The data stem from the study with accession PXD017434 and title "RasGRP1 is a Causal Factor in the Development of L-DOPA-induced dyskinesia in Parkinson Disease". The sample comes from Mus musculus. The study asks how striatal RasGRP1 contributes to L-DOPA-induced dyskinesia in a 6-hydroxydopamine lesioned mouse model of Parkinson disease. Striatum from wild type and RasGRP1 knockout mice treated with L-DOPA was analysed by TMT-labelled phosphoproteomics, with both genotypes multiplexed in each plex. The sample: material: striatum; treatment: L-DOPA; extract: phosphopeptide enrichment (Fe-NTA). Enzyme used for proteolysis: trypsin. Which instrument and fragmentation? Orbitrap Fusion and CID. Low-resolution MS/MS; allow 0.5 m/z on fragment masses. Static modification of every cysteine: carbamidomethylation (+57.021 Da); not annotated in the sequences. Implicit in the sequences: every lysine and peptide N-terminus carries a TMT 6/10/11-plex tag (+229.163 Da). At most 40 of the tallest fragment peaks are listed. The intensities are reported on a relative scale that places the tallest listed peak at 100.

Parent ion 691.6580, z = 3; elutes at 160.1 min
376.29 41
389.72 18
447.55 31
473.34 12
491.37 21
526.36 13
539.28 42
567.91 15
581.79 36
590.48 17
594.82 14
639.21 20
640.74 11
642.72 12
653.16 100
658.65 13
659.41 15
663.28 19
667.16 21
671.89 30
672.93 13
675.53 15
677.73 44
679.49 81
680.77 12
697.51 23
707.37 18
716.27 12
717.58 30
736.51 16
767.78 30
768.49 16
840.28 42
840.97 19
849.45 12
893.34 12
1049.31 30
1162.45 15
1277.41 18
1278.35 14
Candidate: S[Phospho]QS[Phospho]IDEIDVGTYK [very high, 99%]
Chemical formula: C78[13C]8H141N17[15N]2O35P2; Precursor mass error: -0.0 ppm; Matched intensity: 38%; Bonds covered: 6 of 12; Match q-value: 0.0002; Observed mass: 2071.952 Da; Residues whose order the peaks leave open: S1-E6, V9-G10
Matched peaks:
y1: 376.29
y2: 539.28
b7 2+: 581.79
b8-H3PO4 2+: 590.48
b8 2+: 639.21
b4-H3PO4: 707.37
b10 2+: 717.58
b11 2+: 767.78
b12-H2O 2+: 840.28
b12 2+: 849.45
b6: 1049.31
b7: 1162.45
b8: 1277.41
b8 13C: 1278.35